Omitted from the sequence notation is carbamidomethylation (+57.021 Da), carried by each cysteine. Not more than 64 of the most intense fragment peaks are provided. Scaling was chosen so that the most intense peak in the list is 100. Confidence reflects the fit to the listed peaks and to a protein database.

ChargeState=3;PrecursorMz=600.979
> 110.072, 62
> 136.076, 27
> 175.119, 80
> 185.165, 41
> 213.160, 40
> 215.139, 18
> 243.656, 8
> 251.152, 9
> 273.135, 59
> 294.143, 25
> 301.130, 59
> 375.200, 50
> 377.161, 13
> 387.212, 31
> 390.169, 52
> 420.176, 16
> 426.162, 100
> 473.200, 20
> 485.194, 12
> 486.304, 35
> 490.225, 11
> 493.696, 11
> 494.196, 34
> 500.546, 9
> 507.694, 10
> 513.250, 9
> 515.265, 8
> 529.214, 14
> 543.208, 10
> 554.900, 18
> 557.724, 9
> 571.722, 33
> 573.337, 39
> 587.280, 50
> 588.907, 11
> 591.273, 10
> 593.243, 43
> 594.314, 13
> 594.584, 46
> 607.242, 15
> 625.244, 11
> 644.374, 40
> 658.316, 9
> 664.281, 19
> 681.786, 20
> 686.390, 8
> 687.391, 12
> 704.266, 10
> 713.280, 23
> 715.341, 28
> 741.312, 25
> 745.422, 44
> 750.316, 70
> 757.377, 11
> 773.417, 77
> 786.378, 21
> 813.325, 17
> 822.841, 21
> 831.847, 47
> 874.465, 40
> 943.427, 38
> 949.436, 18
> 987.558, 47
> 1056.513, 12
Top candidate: TAGAHGVYEGLTASPLTR
Certainty: strong
Competing matches: none in contention
Molecular formula: C78H125N23O26 | Monoisotopic mass: 1799.9166 Da | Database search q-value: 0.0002 | Precursor neutral mass: 1799.915 Da | Order not shown by the fragments: T1-G10, P15-T17
Labelled peaks: y1 at 175.12, imm(H) at 110.07, y7 at 745.42, y6 at 644.37, y5 at 573.34, b10 at 943.43, y4 at 486.30, imm(Y) at 136.08, b11 at 1056.51, b14²⁺ at 658.32, y4²⁺ at 243.66

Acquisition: Material from Moorella thermoacetica ATCC 39073 was analysed. Experimental condition: strain: ATCC 39073. Proteolysis: trypsin. Instrument: Orbitrap Fusion Lumos (fragmentation by HCD).